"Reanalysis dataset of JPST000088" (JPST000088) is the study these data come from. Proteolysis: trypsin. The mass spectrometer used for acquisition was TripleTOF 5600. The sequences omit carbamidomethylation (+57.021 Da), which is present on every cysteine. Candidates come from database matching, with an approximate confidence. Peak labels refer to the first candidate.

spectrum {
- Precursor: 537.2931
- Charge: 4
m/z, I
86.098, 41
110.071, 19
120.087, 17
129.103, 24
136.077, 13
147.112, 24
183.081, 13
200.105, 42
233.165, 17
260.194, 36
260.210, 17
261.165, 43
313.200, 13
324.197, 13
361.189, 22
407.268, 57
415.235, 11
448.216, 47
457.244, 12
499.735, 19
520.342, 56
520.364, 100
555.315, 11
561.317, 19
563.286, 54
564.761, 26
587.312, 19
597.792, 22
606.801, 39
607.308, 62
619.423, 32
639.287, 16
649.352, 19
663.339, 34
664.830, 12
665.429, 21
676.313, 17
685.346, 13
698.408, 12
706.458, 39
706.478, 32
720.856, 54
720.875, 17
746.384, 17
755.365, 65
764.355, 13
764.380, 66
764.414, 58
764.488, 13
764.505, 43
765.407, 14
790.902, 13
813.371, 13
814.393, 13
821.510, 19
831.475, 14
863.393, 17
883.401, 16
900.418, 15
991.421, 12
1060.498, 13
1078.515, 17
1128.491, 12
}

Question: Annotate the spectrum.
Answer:
| m/z | ion |
|---|---|
| 147.112 | y1 +K |
| 260.194 | y2 +L |
| 407.268 | y3 +F |
| 520.342 | y4 +L |
| 619.423 | y5 +V |
| 706.458 | y6 +S |
| 200.105 | b2 +AQ |
| 563.286 | b9^2+ |
| 606.801 | b10^2+ +S |
| 663.339 | b11^2+ +L |
| 720.856 | b12^2+ +D |
| 764.355 | b13^2+ +S |
| 129.103 | y1-H2O |
| 183.081 | b2-NH3 |
| 597.792 | b10-H2O^2+ |
| 755.365 | b13-H2O^2+ |
| 86.098 | L/I immonium |
| 110.071 | H immonium |

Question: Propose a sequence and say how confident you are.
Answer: AQIHQFREDSLDSVLFLK, probability 0.99